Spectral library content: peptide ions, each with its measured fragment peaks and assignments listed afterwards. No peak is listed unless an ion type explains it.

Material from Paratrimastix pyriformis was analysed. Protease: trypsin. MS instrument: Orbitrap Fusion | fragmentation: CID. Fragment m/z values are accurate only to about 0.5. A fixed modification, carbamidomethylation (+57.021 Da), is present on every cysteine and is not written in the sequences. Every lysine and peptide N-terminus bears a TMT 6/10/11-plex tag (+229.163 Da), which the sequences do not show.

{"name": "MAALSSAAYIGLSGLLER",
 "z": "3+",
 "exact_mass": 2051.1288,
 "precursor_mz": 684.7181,
 "mz_array": [304.2,417.4,530.2,548.6,587.4,605.1,616.4,633.7,674.2,690.2,733.7,753.2,787.4,818.9,844.5,845.6,875.4,932.6,957.7],
 "intensity_array": [13,17,10,55,61,56,9,87,34,26,100,30,11,37,34,15,48,12,12],
 "label": ["y2+","y3+","y4+","b9++","y5+","b10++","b4+","b11++","y6+","b12++","b13++","b14-H2O++","y7+","b15++","y8+","y8+ isotope","b16++","b8+","y9+"]}
Estimated confidence: 0.99

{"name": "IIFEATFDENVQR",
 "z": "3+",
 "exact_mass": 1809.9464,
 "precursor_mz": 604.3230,
 "mz_array": [175.1,303.3,402.3,443.8,452.8,454.3,504.8,516.2,517.3,526.2,531.4,540.2,574.7,586.4,598.3,648.4,732.5,743.3,745.9,755.0,760.4,761.4,803.4,818.9,886.5,904.5,907.4,908.4,1051.7],
 "intensity_array": [8,22,30,40,35,38,28,18,100,15,20,9,12,12,49,8,31,14,10,90,79,8,39,14,18,31,26,8,9],
 "label": ["y1+","y2+","y3+","b6-H2O++","b6++","y7++","y8++","y4+","b7-H2O++","b7++","y9-H2O++","y9++","b8-H2O++","b3-NH3+","precursor-H2O+++","b9++","b4+","y6-NH3+","b11-H2O++","b11++","y6+","y6+ isotope","b5+","b12++","b6-H2O+","b6+","y7+","y7+ isotope","b7+"]}
Estimated confidence: 0.99

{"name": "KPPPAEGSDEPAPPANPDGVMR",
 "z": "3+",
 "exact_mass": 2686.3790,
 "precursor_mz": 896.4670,
 "mz_array": [462.2,527.2,540.0,587.4,588.4,611.7,669.6,674.3,675.4,734.1,782.7,788.4,818.2,950.8,956.5,957.5,1007.9,1053.6,1054.7,1113.9,1124.7,1221.8,1332.8,1337.9,1350.7,1351.8,1466.9,1468.1,1634.9,1636.0],
 "intensity_array": [18,55,10,42,8,18,66,14,7,100,21,8,94,7,12,7,17,51,39,14,6,31,4,5,7,7,17,14,11,13],
 "label": ["y4+","y10++","b6++","b1+","b1+ isotope","y12++ or b8++","b9++","y6+","y6+ isotope","b10++","b11++","y7+","b12++","b15++","y9+","y9+ isotope","b16++","y10+","y10+ isotope","b18++","y11+","y12+","y13-H2O+","b9+","y13+","y13+ isotope","b10+","b10+ isotope","b12+","b12+ isotope"]}
Estimated confidence: 0.99